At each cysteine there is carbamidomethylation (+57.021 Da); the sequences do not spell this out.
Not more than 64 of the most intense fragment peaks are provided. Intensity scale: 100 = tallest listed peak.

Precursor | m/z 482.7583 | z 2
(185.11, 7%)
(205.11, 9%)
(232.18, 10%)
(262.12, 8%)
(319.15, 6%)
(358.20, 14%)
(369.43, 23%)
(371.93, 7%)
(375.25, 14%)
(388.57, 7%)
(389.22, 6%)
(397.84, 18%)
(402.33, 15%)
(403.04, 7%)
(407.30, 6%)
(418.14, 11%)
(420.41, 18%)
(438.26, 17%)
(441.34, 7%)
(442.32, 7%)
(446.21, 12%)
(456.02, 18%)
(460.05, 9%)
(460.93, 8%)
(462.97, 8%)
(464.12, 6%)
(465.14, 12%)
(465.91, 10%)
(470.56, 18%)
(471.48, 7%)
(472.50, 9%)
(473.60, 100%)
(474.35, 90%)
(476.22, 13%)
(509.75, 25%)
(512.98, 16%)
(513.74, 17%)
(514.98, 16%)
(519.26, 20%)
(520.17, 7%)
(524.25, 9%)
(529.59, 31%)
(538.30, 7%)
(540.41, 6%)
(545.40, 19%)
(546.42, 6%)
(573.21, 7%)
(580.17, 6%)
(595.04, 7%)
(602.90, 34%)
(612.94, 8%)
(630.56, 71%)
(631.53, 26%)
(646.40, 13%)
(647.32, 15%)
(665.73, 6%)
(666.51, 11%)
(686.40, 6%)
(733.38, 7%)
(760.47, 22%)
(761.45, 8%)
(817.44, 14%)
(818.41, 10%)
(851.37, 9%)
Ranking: {"FGNTAVLDK": "99%"}
Elemental formula: C43H69N11O14
Calculated monoisotopic mass: 963.5025 Da
Intensity explained: 34%
Backbone bonds with an ion: 7 of 8
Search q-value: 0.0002
Protein: TOG domain-containing protein (CHLRE_03g149800v5, A0A2K3DVM6)
Protein positions: 485-493
Protein's organism: Chlamydomonas reinhardtii
Measured neutral mass: 963.502 Da
What each peak is: 473.60 is p-H2O²⁺ | 474.35 is y4 | 760.47 is y7 | 545.40 is y5 | 817.44 is y8 | 375.25 is y3 | 358.20 is y3-NH3 | 646.40 is y6 | 205.11 is b2 | 262.12 is y2 | 761.45 is y7 13C | 573.21 is b6-NH3 | 319.15 is b3 | 686.40 is b7-NH3 | 546.42 is y5 13C

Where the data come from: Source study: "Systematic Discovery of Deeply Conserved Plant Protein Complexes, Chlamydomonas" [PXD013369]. The sample was obtained from Chlamydomonas reinhardtii. Experimental condition: run type: fraction series; strain: UTEX 2337 (cell wall-less); material: whole cells; extract: nuclear extract (CelLytic PN kit); method: size exclusion fractionation (BioSep-SEC-s4000), Orbitrap Fusion; fraction: 27. The enzyme used for digestion was trypsin. Fragments were measured at unit resolution, so match them within 0.5 m/z.